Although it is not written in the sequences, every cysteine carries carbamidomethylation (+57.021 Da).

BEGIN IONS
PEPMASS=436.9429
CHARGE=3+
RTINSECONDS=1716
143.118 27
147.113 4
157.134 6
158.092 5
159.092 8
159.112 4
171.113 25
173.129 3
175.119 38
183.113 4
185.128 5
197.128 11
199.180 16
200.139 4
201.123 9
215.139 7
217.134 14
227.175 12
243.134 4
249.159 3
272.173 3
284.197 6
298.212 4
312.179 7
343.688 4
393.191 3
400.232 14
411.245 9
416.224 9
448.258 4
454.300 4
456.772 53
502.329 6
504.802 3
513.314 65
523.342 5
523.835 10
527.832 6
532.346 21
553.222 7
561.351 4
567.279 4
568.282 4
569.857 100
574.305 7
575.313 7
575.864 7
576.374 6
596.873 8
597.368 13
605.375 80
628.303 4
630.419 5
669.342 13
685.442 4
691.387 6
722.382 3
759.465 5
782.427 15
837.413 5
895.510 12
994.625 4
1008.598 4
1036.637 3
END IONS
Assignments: 175.119 [y1 +R] | 416.224 [y4 +GPS] | 343.688 [y6++ +NR] | 400.232 [y7++ +L] | 456.772 [y8++ +L] | 513.314 [y9++ +L] | 569.857 [y10++ +L] | 605.375 [y11++ +A] | 171.113 [b2 +VA] | 284.197 [b3 +L] | 158.092 [y1-NH3] | 669.342 [y6-NH3] | 782.427 [y7-NH3] | 895.510 [y8-NH3] | 448.258 [y8-NH3++] | 1008.598 [y9-NH3] | 504.802 [y9-NH3++] | 143.118 [a2] | 157.134 [internal-AL-CO] | 185.128 [internal-AL] | 199.180 [internal-LL-CO] | 227.175 [internal-LL] | 298.212 [internal-ALL] | 454.300 [internal-LLLN]
Peptide call: VALLLLNRGPSR (prob. 99%)
Modifications: none
Formula: C58H105N19O15
Calculated mass: 1307.8038 Da
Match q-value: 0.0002
Order taken from the database: N7-R8, G9-S11

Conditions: Organism(s): Arabidopsis thaliana. Conditions of this sample: strain: Columbia-0; material: germinating seeds; genotype: wild type; extract: total protein, chloroform/methanol precipitation, tryptic digest. The proteins had been digested by trypsin. Mass spectrometer Q Exactive HF, fragmentation HCD.